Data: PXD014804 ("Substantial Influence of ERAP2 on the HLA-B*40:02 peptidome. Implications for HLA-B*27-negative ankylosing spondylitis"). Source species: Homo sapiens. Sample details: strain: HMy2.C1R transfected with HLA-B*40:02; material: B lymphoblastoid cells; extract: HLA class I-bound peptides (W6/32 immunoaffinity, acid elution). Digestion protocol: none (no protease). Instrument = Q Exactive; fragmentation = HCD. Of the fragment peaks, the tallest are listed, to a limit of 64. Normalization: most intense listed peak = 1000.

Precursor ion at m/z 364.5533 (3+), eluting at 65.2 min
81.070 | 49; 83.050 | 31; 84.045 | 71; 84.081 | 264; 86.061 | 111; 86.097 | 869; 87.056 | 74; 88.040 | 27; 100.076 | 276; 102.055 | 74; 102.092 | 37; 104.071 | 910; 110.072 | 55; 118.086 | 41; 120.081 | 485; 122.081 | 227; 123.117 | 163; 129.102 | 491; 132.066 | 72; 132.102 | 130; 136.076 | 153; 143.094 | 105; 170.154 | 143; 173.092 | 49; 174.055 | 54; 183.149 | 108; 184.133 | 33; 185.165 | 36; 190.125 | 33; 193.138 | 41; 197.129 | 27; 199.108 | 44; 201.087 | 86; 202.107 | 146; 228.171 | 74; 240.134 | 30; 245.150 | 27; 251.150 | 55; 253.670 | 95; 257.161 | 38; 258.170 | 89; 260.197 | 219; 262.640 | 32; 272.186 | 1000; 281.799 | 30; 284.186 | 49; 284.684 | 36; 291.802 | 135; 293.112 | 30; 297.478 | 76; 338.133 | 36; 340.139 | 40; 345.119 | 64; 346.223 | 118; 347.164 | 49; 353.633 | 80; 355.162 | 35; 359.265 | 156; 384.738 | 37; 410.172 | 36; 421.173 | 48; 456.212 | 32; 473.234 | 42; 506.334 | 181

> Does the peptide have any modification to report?
No, none.

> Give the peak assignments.
132.102	y1 +L
260.197	y2 +K
359.265	y3 +V
506.334	y4 +F
253.670	y4²⁺
473.234	b4
355.162	b3-NH3
456.212	b4-NH3
87.056	a1
84.045	immonium E-H2O
84.081	immonium K-NH3
86.097	immonium L/I
102.055	immonium E
120.081	immonium F

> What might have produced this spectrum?
NEKTLFVKL
Estimated confidence: 0.99
Alternatives: -

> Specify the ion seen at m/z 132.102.
The ion observed at m/z 132.102 is y1. It represents the last residue (L), charge 1+.

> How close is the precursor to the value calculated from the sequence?
Against the calculated m/z of 364.5535, the error is -0.5 ppm.

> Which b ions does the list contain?
b4.